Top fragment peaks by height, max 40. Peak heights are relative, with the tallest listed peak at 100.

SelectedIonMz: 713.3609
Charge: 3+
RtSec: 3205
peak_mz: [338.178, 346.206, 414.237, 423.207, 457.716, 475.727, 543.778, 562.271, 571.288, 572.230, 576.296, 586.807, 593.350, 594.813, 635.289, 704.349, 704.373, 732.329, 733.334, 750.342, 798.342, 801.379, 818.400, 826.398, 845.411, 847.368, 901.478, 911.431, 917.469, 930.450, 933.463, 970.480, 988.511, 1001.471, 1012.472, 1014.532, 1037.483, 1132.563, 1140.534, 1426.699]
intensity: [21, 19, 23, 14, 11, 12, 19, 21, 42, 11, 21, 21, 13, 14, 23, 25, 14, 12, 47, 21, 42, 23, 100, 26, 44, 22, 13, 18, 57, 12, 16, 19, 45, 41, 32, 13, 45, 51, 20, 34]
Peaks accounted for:
346.206	y3 +AQK
576.296	y5 +TE
704.349	y6 +Q
818.400	y7 +N
917.469	y8 +V
988.511	y9 +A
594.813	y11^2+ +SL
750.342	b7
1037.483	b10 +ISS
801.379	y7-17
970.480	y9-18
732.329	b7-18
845.411	b8-18
1132.563	b11-18
First choice: LQYNSGSISSLAVNQTEAQK (90%)
Elemental formula: C90H148N26O34
Intensity explained: 46%
Bond coverage: 9 of 19
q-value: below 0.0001
Order not shown by the fragments: L1-S7, I8-S9, T16-E17, A18-K20
Probably co-isolated: TAIQTLYPM[Oxidation]TDR, charge 2, m/z 713.36; its peaks: y6 798.342, y7 911.431, y8 1012.472, y9 1140.534

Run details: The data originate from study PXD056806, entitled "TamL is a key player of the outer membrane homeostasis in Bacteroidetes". The sample comes from Flavobacterium johnsoniae. The study asks what the TamA-like lipoprotein TamL does in the Bacteroidota Flavobacterium johnsoniae, using an IPTG-controlled TamL depletion strain. Cells were grown with IPTG (TamL expressed) or without it (TamL depleted), and outer membrane fractions and outer membrane vesicles were compared by label-free proteomics, with lipidomics and pull-downs as further analyses. The digest was prepared with trypsin. The instrument used was timsTOF Pro.